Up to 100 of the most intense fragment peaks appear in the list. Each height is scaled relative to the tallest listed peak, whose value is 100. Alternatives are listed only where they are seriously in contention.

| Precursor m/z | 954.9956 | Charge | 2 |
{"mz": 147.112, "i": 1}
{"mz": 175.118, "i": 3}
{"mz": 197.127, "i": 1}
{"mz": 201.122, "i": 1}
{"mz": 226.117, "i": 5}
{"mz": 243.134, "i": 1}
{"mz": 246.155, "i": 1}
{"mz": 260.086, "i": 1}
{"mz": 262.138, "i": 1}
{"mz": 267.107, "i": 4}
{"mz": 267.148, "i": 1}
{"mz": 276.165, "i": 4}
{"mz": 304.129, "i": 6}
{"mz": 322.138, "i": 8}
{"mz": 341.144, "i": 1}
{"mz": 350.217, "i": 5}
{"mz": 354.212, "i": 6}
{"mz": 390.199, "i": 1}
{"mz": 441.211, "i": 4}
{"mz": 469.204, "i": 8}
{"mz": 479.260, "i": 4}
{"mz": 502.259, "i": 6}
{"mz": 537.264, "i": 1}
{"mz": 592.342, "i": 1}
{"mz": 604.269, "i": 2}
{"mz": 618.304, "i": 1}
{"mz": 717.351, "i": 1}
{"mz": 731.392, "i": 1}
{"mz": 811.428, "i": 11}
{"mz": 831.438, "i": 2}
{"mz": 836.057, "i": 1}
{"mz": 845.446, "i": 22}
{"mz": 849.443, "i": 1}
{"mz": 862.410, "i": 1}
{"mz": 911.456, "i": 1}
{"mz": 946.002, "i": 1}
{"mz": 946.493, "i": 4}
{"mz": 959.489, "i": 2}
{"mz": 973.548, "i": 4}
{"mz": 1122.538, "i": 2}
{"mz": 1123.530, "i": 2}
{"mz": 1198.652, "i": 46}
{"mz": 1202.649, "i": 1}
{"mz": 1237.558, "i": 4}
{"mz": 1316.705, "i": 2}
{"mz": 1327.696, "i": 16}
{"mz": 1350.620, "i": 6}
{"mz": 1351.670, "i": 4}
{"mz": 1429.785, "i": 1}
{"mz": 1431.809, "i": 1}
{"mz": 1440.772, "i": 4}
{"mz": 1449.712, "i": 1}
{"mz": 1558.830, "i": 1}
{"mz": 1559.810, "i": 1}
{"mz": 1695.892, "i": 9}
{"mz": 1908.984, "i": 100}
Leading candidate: SSFFIEPQKPVFPETR
Reliability: almost certain
Molecular formula: C90H133N21O25 | Theoretical neutral mass: 1907.9781 Da | Precursor error: -0.8 ppm | Explained intensity: 71% | Bonds covered: 9 of 15 | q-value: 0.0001 | From protein: Chromosome alignment-maintaining phosphoprotein 1 (CHAMP1, Q96JM3)
Interpreted peaks:
1908.984 parent
1198.652 y10
845.446 y7
1327.696 y11
469.204 b4
322.138 b3
502.259 y4
354.212 internal PQK
304.129 b3-H2O
276.165 y2
973.548 y8
1440.772 y12
441.211 a4
175.118 y1
390.199 internal FIE

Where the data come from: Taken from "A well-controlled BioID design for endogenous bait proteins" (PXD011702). Biological source: Homo sapiens. Sample details: strain: HCT116; material: cells; treatment: doxorubicin and biotin; dose: doxorubicin 1 µM; biotin 50 µM; time: 24 h; medium: McCoy's 5A with dialyzed FBS; extract: streptavidin enrichment of biotinylated proteins. Proteins were cut into peptides with trypsin. Instrument | Q Exactive. Fragment peaks have been charge-reduced to 1+ wherever their charge could be determined.